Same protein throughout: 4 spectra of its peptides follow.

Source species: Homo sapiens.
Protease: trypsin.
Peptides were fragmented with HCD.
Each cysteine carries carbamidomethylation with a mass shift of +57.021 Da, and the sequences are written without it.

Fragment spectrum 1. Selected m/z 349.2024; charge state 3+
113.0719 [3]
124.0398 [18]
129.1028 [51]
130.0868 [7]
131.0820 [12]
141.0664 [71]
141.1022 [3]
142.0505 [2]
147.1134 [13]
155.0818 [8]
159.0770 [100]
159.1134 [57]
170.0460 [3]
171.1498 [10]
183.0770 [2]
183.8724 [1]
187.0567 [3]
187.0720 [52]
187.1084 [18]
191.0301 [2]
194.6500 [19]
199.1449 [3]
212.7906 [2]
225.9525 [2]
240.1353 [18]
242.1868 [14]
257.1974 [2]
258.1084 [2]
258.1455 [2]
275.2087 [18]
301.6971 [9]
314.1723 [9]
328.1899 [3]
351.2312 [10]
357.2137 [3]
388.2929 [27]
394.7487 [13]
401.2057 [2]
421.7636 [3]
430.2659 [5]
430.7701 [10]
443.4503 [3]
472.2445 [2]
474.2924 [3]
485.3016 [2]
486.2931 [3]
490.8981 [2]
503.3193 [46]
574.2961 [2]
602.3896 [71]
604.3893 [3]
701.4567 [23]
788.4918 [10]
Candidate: GEASVVDLKK
Estimated confidence: almost certain, 99%
Identified fragments: [(129.1028, "y1-H2O"), (130.0868, "y1-NH3"), (147.1134, "y1"), (159.0770, "a2"), (159.1134, "internal SV-CO"), (171.1498, "internal VV-CO"), (187.0720, "b2"), (187.1084, "internal SV"), (194.6500, "y3 2+"), (199.1449, "internal VV"), (240.1353, "internal ASV-H2O"), (242.1868, "internal LK"), (257.1974, "y2-H2O"), (258.1084, "b3"), (258.1455, "internal ASV"), (275.2087, "y2"), (301.6971, "y5 2+"), (314.1723, "internal VVD"), (328.1899, "internal VDL"), (351.2312, "y6 2+"), (357.2137, "internal DLK"), (388.2929, "y3"), (394.7487, "y7 2+"), (401.2057, "internal SVVD"), (430.2659, "y8 2+"), (486.2931, "y4-NH3"), (503.3193, "y4"), (602.3896, "y5"), (701.4567, "y6"), (788.4918, "y7")]

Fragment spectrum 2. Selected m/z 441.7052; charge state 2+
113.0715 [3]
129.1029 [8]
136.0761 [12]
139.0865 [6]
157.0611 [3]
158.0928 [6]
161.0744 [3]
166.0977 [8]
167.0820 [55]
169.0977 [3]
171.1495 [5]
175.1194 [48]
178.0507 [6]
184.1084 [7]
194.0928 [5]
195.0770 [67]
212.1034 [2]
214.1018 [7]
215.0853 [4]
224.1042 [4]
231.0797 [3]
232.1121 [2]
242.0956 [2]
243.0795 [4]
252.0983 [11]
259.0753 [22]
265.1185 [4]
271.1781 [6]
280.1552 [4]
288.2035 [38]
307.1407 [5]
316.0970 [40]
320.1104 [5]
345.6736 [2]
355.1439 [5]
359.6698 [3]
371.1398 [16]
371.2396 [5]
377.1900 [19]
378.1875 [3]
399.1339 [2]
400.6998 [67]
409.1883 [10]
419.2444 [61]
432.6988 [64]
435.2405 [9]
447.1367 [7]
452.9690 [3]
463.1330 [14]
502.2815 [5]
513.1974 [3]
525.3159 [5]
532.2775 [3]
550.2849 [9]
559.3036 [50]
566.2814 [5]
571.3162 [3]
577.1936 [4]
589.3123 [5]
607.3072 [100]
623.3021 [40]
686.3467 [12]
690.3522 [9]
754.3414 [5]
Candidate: QM[+15.9949]GMMLR
Estimated confidence: highly likely, 85%
Other contenders: QMGM[+15.9949]MLR (less likely, 10%)
Identified fragments (best match): [(158.0928, "y1-NH3"), (175.1194, "y1"), (212.1034, "b2-CH4SO"), (259.0753, "b2-NH3"), (271.1781, "y2-NH3"), (288.2035, "y2"), (316.0970, "b3-NH3"), (320.1104, "internal GMM"), (419.2444, "y3"), (432.6988, "p-H2O 2+"), (447.1367, "b4-NH3"), (532.2775, "y4-H2O"), (550.2849, "y4"), (577.1936, "b5-H2O"), (607.3072, "y5"), (754.3414, "y6")]

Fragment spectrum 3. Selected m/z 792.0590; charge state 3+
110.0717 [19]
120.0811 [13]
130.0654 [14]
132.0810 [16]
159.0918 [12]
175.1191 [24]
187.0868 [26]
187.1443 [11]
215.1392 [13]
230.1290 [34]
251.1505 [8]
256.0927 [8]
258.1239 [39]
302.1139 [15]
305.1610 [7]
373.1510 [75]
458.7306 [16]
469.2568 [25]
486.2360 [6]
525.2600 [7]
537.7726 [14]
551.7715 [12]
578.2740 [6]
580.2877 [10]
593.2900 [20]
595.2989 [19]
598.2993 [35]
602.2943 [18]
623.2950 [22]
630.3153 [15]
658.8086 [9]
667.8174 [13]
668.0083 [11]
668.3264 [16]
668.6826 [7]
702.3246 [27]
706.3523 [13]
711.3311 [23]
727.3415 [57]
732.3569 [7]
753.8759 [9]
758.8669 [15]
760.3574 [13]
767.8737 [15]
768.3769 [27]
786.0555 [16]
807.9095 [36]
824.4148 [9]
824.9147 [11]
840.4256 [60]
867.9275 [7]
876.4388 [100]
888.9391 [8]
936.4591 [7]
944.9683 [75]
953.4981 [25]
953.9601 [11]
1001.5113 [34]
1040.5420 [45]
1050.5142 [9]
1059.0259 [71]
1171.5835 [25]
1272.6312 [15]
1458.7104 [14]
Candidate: AWDLHHRWTMSLLEEFFR
Estimated confidence: almost certain, 99%
Identified fragments: [(110.0717, "imm H"), (120.0811, "imm F"), (159.0918, "imm W"), (175.1191, "y1"), (230.1290, "a2"), (251.1505, "internal LH"), (258.1239, "b2"), (302.1139, "internal WD"), (305.1610, "y2-NH3"), (373.1510, "b3"), (458.7306, "b7 2+"), (469.2568, "y3"), (486.2360, "b4"), (551.7715, "b8 2+"), (580.2877, "y4-H2O"), (593.2900, "b9-H2O 2+"), (595.2989, "a5"), (598.2993, "y4"), (602.2943, "b9 2+"), (623.2950, "b5"), (658.8086, "b10-H2O 2+"), (667.8174, "b10 2+"), (668.0083, "y15 3+"), (702.3246, "b11-H2O 2+"), (706.3523, "y16 3+"), (711.3311, "b11 2+"), (727.3415, "y5"), (732.3569, "a6"), (758.8669, "b12-H2O 2+"), (760.3574, "b6"), (767.8737, "b12 2+"), (768.3769, "y17 3+"), (786.0555, "p-H2O 3+"), (807.9095, "y12 2+"), (824.4148, "b13 2+"), (824.9147, "b13 2+ isotope"), (840.4256, "y6"), (867.9275, "y13-NH3 2+"), (876.4388, "y13 2+"), (888.9391, "b14 2+"), (936.4591, "y14-NH3 2+"), (944.9683, "y14 2+"), (1001.5113, "y15 2+"), (1040.5420, "y8"), (1050.5142, "y16-NH3 2+"), (1059.0259, "y16 2+"), (1171.5835, "y9"), (1272.6312, "y10"), (1458.7104, "y11")]

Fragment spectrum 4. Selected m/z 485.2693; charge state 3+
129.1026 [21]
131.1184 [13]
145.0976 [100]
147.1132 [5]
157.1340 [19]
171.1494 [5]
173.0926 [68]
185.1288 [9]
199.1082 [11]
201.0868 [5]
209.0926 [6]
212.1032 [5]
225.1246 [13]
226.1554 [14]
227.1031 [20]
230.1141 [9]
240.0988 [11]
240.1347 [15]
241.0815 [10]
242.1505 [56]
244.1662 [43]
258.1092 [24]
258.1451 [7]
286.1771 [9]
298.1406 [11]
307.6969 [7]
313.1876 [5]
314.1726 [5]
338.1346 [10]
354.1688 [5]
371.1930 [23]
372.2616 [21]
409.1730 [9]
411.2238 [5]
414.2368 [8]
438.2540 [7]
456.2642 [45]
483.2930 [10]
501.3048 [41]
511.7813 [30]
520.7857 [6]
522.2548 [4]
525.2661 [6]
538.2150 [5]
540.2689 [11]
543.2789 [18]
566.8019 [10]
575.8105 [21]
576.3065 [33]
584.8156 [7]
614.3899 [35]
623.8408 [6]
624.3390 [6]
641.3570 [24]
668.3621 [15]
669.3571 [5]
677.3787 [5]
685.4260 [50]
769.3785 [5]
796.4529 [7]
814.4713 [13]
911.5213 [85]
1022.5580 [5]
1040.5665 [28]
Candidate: TALQQ[+0.9840]PEAIEKPK
Estimated confidence: almost certain, 99%
Identified fragments: [(129.1026, "y1-H2O"), (145.0976, "a2"), (147.1132, "y1"), (157.1340, "internal AL-CO"), (173.0926, "b2"), (185.1288, "internal AL"), (199.1082, "internal Q[+0.9840]P-CO"), (201.0868, "internal EA"), (226.1554, "y2-H2O"), (227.1031, "internal Q[+0.9840]P"), (230.1141, "internal QQ[+0.9840]-CO"), (240.1347, "internal EK-H2O"), (242.1505, "y4-H2O 2+"), (244.1662, "y2"), (258.1092, "internal QQ[+0.9840]"), (258.1451, "internal EK"), (286.1771, "b3"), (298.1406, "internal PEA"), (307.6969, "y5 2+"), (313.1876, "internal ALQ"), (314.1726, "internal EAI"), (371.1930, "internal LQQ[+0.9840]"), (372.2616, "y3"), (411.2238, "internal PEAI"), (414.2368, "b4"), (456.2642, "y8 2+"), (483.2930, "y4-H2O"), (501.3048, "y4"), (511.7813, "y9-H2O 2+"), (520.7857, "y9 2+"), (525.2661, "b5-H2O"), (540.2689, "internal PEAIE"), (543.2789, "b5"), (575.8105, "y10-H2O 2+"), (576.3065, "y10-NH3 2+"), (584.8156, "y10 2+"), (614.3899, "y5"), (641.3570, "y11 2+"), (668.3621, "y12-NH3 2+"), (685.4260, "y6"), (769.3785, "b7"), (796.4529, "y7-H2O"), (814.4713, "y7"), (911.5213, "y8"), (1022.5580, "y9-H2O"), (1040.5665, "y9")]

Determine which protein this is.
Dual specificity calcium/calmodulin-dependent 3',5'-cyclic nucleotide phosphodiesterase 1C (PDE1C, Q14123).

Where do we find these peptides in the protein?
GEASVVDLKK (54-63), QMGMMLR (113-119), TALQQPEAIEKPK (354-366), AWDLHHRWTMSLLEEFFR (383-400).

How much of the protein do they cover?
The peptides include 48 of the 709 residues of the protein (7%).